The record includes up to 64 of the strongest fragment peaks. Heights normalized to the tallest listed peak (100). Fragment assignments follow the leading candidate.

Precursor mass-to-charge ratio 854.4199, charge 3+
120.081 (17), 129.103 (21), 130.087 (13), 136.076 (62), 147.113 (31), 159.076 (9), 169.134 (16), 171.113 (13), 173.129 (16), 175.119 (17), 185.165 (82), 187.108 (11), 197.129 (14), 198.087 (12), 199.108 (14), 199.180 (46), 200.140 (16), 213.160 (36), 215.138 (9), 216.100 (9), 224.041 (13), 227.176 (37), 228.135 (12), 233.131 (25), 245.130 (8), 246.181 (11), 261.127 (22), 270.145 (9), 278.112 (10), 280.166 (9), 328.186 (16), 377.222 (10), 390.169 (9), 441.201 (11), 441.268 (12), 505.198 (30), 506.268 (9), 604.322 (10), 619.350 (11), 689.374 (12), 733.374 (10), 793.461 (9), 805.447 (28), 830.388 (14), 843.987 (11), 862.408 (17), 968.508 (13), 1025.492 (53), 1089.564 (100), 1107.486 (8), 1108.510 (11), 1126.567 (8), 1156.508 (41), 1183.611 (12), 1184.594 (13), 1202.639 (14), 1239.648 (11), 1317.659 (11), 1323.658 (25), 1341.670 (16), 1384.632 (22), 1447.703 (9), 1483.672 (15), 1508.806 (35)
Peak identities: 147.113 is y(1) +K, 246.181 is y(2) +V, 377.222 is y(3) +M, 506.268 is y(4) +E, 619.350 is y(5) +L, 805.447 is y(7) +SV, 968.508 is y(8) +Y, 1126.567 is y(10) +TG, 1183.611 is y(11) +G, 1341.670 is y(13) +GT, 213.160 is b(2) +VL, 328.186 is b(3) +N[Deamidated], 830.388 is b(9), 1107.486 is b(11) +YN, 129.103 is y(1)-H2O, 130.087 is y(1)-NH3, 1323.658 is y(13)-H2O, 1108.510 is y(22)-H2O(2+), 185.165 is a(2), 198.087 is internal GTG-H2O, 216.100 is internal GTG, 136.076 is immonium Y
Candidates:
1. VLN[Deamidated]STGADAYNLGTGTGYSVLEMVK	very strong
Mods: deamidation on N3
Mass error: +0.5 ppm
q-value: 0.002
Protein match: UDP-glucose 4-epimerase (galE, P55180)
Location: 249-273
Measured neutral mass: 2560.238 Da

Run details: Taxon: Bacillus subtilis subsp. subtilis str. 168. Sample details: strain: 168. enzyme=trypsin. Note that the instrument was Q Exactive.